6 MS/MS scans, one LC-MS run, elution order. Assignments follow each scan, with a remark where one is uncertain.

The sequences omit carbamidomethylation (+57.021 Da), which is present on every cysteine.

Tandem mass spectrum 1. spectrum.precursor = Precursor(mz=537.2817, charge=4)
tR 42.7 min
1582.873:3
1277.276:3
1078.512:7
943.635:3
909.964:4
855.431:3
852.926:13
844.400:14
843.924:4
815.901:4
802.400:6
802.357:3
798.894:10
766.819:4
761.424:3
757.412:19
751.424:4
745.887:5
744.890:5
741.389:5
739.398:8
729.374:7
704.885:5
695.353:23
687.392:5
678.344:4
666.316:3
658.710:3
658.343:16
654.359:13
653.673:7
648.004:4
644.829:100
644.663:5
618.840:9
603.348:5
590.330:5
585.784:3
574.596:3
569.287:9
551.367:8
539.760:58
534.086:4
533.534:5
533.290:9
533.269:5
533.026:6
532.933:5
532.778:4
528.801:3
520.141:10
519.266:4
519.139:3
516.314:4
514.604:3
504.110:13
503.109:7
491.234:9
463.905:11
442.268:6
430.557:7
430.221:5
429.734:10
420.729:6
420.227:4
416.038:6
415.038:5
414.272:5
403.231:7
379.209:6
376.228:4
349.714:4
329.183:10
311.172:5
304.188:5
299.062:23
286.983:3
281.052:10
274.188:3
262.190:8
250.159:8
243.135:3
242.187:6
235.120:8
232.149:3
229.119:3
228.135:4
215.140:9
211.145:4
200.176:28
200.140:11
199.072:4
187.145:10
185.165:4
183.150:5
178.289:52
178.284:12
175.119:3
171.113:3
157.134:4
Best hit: ITNITDVTPIPHNGCRPP[Oxidation]K, probability 0.40; or ITNITDVTPIPHNGCRP[Oxidation]PK, probability 0.25; or other, probability 0.35
Precursor neutral mass: 2145.098 Da
Fragment matches (top candidate): {"y11++": 644.83, "y9++": 539.76, "y12++": 695.35, "b7": 757.41, "b6": 658.34, "y7": 844.40, "y15++": 852.93, "int(NI-CO)": 200.14, "y12+++": 463.91, "b3": 329.18, "a2": 187.15, "b2": 215.14, "y8++": 491.23, "int(PH)": 235.12, "b7-H2O": 739.40, "y9": 1078.51, "y11+++ iso1": 430.56, "precursor-NH3++++": 533.03, "y14++": 802.40, "b4": 442.27, "y11+++": 430.22, "int(PI-CO)": 183.15, "a4": 414.27, "y13++": 744.89, "y17+++": 644.66, "b3-H2O": 311.17, "precursor-H2O++++": 532.78, "y18+++": 678.34, "int(NI)": 228.14, "int(PI)": 211.15, "y15-H2O++": 843.92, "y2-NH3": 243.14}

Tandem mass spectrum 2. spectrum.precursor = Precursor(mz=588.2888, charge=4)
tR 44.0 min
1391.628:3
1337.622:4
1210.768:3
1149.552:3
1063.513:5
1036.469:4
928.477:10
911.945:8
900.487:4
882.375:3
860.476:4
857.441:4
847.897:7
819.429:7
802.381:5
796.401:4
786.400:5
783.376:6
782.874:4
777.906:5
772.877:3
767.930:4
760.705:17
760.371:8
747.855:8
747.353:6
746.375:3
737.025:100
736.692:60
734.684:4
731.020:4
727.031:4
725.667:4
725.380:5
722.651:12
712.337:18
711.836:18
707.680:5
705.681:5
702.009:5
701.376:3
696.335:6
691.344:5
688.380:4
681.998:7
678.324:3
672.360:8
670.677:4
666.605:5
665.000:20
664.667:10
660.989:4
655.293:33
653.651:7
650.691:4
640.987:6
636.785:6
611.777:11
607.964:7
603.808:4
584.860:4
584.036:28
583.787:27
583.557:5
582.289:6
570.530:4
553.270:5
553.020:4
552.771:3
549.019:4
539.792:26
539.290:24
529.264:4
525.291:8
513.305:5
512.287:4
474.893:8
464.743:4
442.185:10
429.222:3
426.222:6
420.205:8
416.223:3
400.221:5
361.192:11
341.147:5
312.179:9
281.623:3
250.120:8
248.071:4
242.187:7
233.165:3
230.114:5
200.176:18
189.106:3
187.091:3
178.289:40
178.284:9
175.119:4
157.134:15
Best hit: AASEAVKD[Methyl]AALSCDQFFVNHR, probability 0.65; or AASEAVK[Methyl]DAALSCDQFFVNHR, probability 0.20; or other, probability 0.15
Source protein: Small ribosomal subunit protein uS2 (rpsB, P0A7V2) | Precursor neutral mass: 2349.126 Da
Fragment matches (top candidate): {"y19+++ iso1": 737.03, "y19+++": 736.69, "y10++": 655.29, "precursor-NH3++++": 584.04, "precursor-H2O++++": 583.79, "y17+++ iso1": 665.00, "y11++ iso1": 712.34, "y11++": 711.84, "y20+++ iso1": 760.71, "y9++": 611.78, "int(FVN)": 361.19, "y17+++": 664.67, "b10": 928.48, "y2": 312.18, "y4": 525.29, "y5": 672.36, "y12++ iso1": 747.86, "y20+++": 760.37, "y11+++": 474.89, "y6": 819.43, "y15+++": 607.96, "y16+++": 640.99, "y12++": 747.35, "y3": 426.22, "y13++ iso1": 783.38, "y18+++": 707.68, "b8": 786.40, "y19++++ iso2": 553.27, "int(KD[Methyl]AA)": 400.22, "b3": 230.11, "b4-H2O": 341.15, "y13++": 782.87, "y19++++ iso1": 553.02, "b10++": 464.74, "b9": 857.44, "a10": 900.49, "b6": 529.26, "y1": 175.12, "y20++++": 570.53, "b9++": 429.22, "y19++++": 552.77}

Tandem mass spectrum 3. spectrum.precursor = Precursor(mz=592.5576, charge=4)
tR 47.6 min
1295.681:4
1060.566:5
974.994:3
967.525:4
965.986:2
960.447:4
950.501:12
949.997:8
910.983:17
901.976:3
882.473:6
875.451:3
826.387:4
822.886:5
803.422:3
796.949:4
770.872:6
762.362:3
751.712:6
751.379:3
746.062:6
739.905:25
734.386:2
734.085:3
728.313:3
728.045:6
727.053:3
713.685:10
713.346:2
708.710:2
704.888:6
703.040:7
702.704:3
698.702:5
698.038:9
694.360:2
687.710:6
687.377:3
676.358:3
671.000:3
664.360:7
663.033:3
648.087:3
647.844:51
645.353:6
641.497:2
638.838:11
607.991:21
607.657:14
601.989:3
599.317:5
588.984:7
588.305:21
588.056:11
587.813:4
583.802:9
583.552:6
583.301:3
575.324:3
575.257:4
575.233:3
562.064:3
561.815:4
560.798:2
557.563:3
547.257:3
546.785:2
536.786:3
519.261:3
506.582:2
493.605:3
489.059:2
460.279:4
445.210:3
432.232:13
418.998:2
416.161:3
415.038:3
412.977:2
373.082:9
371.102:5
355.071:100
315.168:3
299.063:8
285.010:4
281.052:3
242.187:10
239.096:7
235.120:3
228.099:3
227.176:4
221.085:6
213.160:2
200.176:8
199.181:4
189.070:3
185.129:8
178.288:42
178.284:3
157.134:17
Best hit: MGSTGIGN[Deamidated]GIAIPHGKLEEDTLR, probability 0.95
Mods: deamidation on N8 | Chemical formula: C100H167N29O35S | Cleavages seen: 14 of 22 | Source protein: Nitrogen regulatory protein (ptsN, P69829) | Precursor neutral mass: 2366.201 Da
Fragment matches: {"y11++": 647.84, "y13++": 739.91, "y17+++ iso1": 607.99, "precursor-NH3++++": 588.31, "y17++": 910.98, "y17+++": 607.66, "y11+++": 432.23, "precursor-H2O++++": 588.06, "y11-H2O++": 638.84, "y20+++": 698.04, "y19+++": 664.36, "y18+++": 645.35, "y22+++": 746.06, "y16++": 882.47, "y10++": 599.32, "y9": 1060.57, "y18++": 967.53, "b11": 960.45, "y21+++": 727.05, "y7": 875.45, "b17++": 803.42, "b6": 547.26, "a6": 519.26, "b2": 189.07, "b5-H2O": 416.16, "y13+++": 493.61, "y17-H2O++": 901.98, "y6": 762.36}

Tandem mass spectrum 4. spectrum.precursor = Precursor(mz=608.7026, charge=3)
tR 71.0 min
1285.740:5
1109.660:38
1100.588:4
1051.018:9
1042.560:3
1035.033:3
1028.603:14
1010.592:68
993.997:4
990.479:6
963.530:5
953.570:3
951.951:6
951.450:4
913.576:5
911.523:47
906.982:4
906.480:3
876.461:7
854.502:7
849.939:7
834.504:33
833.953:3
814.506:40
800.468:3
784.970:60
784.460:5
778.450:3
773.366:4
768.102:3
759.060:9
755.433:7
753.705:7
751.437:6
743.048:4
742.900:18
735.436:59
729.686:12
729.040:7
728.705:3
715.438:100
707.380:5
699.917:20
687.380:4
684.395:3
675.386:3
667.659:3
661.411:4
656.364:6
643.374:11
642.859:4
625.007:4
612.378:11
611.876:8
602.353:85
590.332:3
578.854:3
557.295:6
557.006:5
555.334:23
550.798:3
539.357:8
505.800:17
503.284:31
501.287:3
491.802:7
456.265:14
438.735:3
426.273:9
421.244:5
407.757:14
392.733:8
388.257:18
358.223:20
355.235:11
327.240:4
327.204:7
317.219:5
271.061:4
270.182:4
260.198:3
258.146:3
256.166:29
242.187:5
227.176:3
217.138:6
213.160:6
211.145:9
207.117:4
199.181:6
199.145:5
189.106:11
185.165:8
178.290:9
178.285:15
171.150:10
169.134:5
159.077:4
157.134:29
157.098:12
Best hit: no reliable match
Precursor neutral mass: 1823.086 Da

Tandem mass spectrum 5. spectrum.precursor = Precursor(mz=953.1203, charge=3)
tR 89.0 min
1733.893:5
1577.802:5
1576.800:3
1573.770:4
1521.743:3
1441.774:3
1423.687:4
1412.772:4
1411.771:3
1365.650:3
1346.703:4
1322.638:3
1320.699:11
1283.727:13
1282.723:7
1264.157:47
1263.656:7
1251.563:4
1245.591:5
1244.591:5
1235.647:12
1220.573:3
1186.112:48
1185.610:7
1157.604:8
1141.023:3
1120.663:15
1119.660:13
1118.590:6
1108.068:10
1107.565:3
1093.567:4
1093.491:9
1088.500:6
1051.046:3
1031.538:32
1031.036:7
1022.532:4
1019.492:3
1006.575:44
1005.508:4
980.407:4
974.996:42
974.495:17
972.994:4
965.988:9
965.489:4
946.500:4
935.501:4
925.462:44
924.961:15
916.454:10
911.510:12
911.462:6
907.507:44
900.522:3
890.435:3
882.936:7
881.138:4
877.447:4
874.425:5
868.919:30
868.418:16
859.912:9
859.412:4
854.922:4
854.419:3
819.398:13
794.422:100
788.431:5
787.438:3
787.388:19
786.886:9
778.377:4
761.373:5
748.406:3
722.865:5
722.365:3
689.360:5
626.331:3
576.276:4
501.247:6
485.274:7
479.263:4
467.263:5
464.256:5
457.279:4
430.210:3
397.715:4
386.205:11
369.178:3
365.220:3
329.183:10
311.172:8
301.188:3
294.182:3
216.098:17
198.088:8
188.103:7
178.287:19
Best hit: EQEVYMGE[Methyl]IPLMTDNGTFVINGTER, probability 0.10; or EQE[Methyl]VYMGEIPLMTDNGTFVINGTER, probability 0.10; or E[Methyl]QEVYMGEIPLMTDNGTFVINGTER, probability 0.10; or other, probability 0.70
Precursor neutral mass: 2856.339 Da
Fragment matches (top candidate): {"y7-NH3++": 386.21, "b9": 1093.49, "y16++": 882.94, "y7": 788.43, "y16-NH3++": 874.43, "y6": 689.36, "y13": 1423.69, "y5": 576.28, "y10": 1093.57, "b8": 980.41, "y8": 935.50, "y12": 1322.64}

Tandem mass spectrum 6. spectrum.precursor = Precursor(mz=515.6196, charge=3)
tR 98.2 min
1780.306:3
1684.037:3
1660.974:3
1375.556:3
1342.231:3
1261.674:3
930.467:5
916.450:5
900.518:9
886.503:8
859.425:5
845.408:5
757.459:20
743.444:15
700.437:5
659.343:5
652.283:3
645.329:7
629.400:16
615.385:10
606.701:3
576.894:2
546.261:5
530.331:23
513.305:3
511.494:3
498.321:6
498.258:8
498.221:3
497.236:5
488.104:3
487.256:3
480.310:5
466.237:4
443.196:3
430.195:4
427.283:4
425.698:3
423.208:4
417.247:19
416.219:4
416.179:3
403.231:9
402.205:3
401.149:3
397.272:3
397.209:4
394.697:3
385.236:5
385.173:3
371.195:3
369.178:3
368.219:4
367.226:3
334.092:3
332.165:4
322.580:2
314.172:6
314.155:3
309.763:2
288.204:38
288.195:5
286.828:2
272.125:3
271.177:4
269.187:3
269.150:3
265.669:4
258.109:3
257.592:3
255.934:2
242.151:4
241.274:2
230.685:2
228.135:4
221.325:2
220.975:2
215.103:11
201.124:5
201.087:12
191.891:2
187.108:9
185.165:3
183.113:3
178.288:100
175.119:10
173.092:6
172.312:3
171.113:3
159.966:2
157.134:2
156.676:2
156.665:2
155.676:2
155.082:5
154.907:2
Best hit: unidentified
Precursor neutral mass: 1543.837 Da

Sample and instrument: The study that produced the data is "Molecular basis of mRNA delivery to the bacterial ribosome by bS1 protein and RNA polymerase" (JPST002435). Derived from Escherichia coli. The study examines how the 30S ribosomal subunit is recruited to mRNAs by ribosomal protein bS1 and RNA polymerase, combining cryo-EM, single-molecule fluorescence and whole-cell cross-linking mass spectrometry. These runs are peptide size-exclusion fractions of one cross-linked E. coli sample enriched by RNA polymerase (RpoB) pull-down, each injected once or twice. The sample: fraction: peptide SEC fraction 8. The protein sample was treated with trypsin for digestion. The spectra come from Orbitrap Fusion Lumos, and fragmentation was by HCD.